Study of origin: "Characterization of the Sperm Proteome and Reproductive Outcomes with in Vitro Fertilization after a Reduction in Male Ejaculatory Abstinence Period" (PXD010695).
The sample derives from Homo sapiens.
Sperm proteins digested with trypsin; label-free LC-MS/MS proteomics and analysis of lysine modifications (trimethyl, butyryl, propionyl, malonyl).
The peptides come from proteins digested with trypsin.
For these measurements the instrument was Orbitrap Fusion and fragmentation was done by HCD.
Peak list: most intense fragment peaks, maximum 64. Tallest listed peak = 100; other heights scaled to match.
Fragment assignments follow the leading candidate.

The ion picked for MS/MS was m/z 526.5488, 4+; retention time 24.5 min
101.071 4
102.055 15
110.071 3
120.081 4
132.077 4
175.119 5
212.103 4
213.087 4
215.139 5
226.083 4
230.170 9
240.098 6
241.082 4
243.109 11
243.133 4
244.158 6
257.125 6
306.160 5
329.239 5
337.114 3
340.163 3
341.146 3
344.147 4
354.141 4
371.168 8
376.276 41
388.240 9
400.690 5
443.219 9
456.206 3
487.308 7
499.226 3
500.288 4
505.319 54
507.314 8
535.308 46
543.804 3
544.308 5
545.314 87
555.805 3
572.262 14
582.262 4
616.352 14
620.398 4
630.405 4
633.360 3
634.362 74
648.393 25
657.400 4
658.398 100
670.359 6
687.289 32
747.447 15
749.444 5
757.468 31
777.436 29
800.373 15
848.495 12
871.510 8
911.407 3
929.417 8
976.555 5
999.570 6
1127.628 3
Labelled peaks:
m/z 101.071: imm Q
m/z 102.055: imm E
m/z 215.139: internal-TL
m/z 230.170: tag ion
m/z 243.109: internal-NQ
m/z 243.133: internal-LE
m/z 244.158: y2-H2O^2+
m/z 257.125: internal-QQ
m/z 329.239: b1
m/z 371.168: internal-NQQ
m/z 376.276: y1
m/z 487.308: y2-H2O
m/z 499.226: internal-NQQQ
m/z 505.319: y2
m/z 543.804: y7-H2O^2+
m/z 545.314: b3
m/z 616.352: y3-H2O
m/z 630.405: a4
m/z 634.362: y3
m/z 658.398: b4
m/z 747.447: y4
m/z 757.468: b5
m/z 848.495: y5
m/z 871.510: b6
m/z 976.555: y6
m/z 999.570: b7
m/z 1127.628: b8
Proposed peptide: (+229.16)-VTDLVNQQQTLEEK(+229.16)
Conf.: high
Modified residues: a TMT 6/10/11-plex tag on the N-terminus and a TMT 6/10/11-plex tag on K14
Elemental formula: C85[13C]8H157N21[15N]2O31
Calculated monoisotopic mass: 2102.1625 Da
Precursor mass error: +1.7 ppm
Explained intensity: 64%
Bonds covered: 12 of 13
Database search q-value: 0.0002
Measured neutral mass: 2102.166 Da